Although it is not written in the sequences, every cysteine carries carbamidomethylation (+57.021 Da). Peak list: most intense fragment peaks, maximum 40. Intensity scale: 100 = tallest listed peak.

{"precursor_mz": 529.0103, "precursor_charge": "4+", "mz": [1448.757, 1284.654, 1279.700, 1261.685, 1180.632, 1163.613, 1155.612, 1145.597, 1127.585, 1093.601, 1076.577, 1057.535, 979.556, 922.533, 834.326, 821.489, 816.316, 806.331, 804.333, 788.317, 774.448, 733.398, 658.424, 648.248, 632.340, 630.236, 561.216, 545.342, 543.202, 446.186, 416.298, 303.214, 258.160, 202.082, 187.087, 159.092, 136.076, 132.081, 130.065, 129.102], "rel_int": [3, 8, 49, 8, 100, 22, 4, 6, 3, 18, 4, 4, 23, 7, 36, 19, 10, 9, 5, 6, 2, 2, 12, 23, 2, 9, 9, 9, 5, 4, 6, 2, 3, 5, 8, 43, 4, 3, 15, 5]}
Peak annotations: 303.214 -> y2 +RK, 416.298 -> y3 +L, 545.342 -> y4 +E, 658.424 -> y5 +L, 821.489 -> y6 +Y, 922.533 -> y7 +T, 979.556 -> y8 +G, 1093.601 -> y9 +N, 1180.632 -> y10 +S, 1279.700 -> y11 +V, 733.398 -> y12++ +W, 446.186 -> b4, 561.216 -> b5 +D, 648.248 -> b6 +S, 834.326 -> b7 +W, 129.102 -> y1-H2O, 1076.577 -> y9-NH3, 1163.613 -> y10-NH3, 1261.685 -> y11-H2O, 1448.757 -> y12-NH3, 543.202 -> b5-H2O, 630.236 -> b6-H2O, 816.316 -> b7-H2O, 806.331 -> a7, 202.082 -> int SN, 136.076 -> imm. Y, 159.092 -> imm. W
Candidate peptides: {"KSDDDSWVSNGTYLELRK": "99%"}
Monoisotopic mass: 2112.0124 Da
Precursor error: -0.1 ppm
Matched intensity: 87%
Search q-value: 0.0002
Source protein: Oxysterol-binding protein-related protein 3 (OSBPL3, Q9H4L5)
Residues: 857-874
Taxon: Homo sapiens
Observed mass: 2112.012 Da

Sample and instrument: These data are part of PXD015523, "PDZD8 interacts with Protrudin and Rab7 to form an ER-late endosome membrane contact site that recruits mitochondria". In terms of species, the sample is from Homo sapiens. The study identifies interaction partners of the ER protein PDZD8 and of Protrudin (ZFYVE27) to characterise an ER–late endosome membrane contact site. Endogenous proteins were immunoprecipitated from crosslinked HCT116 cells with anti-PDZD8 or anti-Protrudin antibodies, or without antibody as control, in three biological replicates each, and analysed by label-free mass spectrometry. The digestion used trypsin. The spectra were recorded on Q Exactive Plus. Multiply charged fragments may be listed at their singly charged m/z, since the data were charge-deconvoluted.